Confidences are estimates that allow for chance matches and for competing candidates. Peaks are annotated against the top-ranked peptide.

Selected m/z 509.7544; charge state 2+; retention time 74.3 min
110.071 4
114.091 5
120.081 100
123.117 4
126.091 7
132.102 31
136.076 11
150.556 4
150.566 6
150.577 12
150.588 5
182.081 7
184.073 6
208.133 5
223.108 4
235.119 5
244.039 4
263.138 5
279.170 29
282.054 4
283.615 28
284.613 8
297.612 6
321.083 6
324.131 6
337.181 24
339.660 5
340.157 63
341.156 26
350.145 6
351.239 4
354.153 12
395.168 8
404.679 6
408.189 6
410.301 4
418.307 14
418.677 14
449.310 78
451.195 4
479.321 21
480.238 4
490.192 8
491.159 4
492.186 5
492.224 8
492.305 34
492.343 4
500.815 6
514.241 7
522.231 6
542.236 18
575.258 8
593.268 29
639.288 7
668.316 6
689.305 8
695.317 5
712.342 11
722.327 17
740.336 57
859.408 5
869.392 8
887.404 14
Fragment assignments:
m/z 132.102: y1
m/z 279.170: y2
m/z 451.195: b4
m/z 522.231: b5
m/z 593.268: b6
m/z 740.336: b7
m/z 887.404: b8
m/z 114.091: y1-H2O
m/z 575.258: b6-H2O
m/z 722.327: b7-H2O
m/z 869.392: b8-H2O
m/z 712.342: a7
m/z 859.408: a8
m/z 324.131: HDA internal
m/z 350.145: PHD internal
m/z 395.168: HDAA internal
m/z 492.224: PHDAA internal
m/z 639.288: PHDAAF internal
m/z 110.071: imm H
m/z 120.081: imm F
Peptide: TPHDAAFFL - 0.99
Molecular formula: C49H67N11O13
Calculated mass: 1017.4920 Da
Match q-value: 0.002
Protein's organism: Homo sapiens
Stretches of unproven order: T1-D4

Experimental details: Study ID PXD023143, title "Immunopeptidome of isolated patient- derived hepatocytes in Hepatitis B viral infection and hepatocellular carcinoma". The origin of the sample is Homo sapiens. The sample: extract: HLA-I bound peptides (immunoprecipitation). Protease treatment was omitted before the peptides were measured. Tandem mass spectra were obtained on Orbitrap Fusion Lumos by means of HCD fragmentation.